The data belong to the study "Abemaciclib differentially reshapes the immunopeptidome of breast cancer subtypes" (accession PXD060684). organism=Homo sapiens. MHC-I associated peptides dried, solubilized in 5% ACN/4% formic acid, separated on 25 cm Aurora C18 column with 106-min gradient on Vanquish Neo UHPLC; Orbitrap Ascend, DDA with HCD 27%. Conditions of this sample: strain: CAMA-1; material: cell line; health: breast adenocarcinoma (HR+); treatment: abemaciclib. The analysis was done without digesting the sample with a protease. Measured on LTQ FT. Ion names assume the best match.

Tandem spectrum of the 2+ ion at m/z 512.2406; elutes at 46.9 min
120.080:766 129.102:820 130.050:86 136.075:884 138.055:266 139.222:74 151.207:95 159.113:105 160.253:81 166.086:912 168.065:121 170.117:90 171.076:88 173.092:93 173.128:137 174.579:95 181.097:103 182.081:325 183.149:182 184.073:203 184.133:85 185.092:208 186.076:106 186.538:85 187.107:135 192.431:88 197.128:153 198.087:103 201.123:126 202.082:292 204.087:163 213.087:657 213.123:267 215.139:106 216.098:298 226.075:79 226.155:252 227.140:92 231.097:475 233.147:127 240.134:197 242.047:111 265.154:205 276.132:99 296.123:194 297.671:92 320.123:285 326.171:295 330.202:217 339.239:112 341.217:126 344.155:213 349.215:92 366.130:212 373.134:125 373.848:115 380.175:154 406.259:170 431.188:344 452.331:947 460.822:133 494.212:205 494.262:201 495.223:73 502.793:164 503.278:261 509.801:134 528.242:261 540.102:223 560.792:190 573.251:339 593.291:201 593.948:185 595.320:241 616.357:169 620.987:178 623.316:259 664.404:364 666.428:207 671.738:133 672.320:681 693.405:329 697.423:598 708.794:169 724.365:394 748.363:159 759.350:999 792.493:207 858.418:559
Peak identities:
y1 +Y	182.081
y2 +N	296.123
y5 +PIS	593.291
b2 +SQ	216.098
b3 +Q	344.155
b4 +S	431.188
b5 +P	528.242
y3-NH3	366.130
b2-H2O	198.087
b6-H2O	623.316
immonium Y	136.075
Candidate: SQQSPISNY
How sure: fairly high, 90%
Alternative assignments: none
Formula: C43H66N12O17
Error: -0.2 ppm
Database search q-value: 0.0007
Source protein: Transcriptional activator GLI3 (GLI3, P10071)
Species: Homo sapiens
Observed mass: 1022.467 Da